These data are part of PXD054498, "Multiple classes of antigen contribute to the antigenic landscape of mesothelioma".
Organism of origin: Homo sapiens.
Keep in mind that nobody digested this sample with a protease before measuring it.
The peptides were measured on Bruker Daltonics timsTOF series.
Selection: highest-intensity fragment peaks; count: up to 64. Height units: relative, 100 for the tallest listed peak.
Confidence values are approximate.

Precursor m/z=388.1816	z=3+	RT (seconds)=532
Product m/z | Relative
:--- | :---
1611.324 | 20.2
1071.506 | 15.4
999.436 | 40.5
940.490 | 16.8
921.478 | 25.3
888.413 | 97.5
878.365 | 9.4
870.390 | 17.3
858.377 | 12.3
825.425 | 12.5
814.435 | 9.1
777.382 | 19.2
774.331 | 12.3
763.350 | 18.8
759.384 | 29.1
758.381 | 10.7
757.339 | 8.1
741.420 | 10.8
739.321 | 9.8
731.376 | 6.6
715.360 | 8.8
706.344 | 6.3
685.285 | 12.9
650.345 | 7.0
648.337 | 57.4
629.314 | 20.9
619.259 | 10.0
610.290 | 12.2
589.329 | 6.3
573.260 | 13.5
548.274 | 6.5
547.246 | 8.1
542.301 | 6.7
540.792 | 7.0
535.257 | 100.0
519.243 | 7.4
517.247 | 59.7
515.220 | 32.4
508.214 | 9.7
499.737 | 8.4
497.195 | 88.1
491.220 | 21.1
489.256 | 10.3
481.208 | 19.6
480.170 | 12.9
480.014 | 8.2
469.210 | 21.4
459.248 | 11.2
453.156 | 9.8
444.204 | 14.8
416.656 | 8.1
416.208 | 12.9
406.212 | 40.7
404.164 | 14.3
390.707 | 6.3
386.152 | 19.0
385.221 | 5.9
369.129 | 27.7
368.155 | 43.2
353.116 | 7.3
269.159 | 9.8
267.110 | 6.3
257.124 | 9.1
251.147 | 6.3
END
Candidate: QEQEIEHHL
Conf.: very strong
Modifications: none; Monoisotopic mass: 1161.5415 Da; Intensity explained: 56%; Bond coverage: 5 of 8; From protein: Coiled-coil domain-containing protein 50 (CCDC50, Q8IVM0); Neutral mass: 1161.523 Da; Order not fixed by the main ion series: Q1-Q3, H8-L9
Identified fragments: [(535.257, "y4"), (888.413, "y7-NH3"), (497.195, "b4-H2O"), (517.247, "y4-H2O"), (648.337, "y5"), (368.155, "b3-H2O"), (406.212, "y3"), (515.220, "b4"), (759.384, "y6-H2O"), (369.129, "b3-NH3"), (777.382, "y6"), (386.152, "b3"), (444.204, "y7-H2O^2"), (404.164, "int(EHH)"), (610.290, "b5-H2O"), (269.159, "y2"), (739.321, "b6-H2O"), (757.339, "b6"), (251.147, "y2-H2O"), (267.110, "int(EH)")]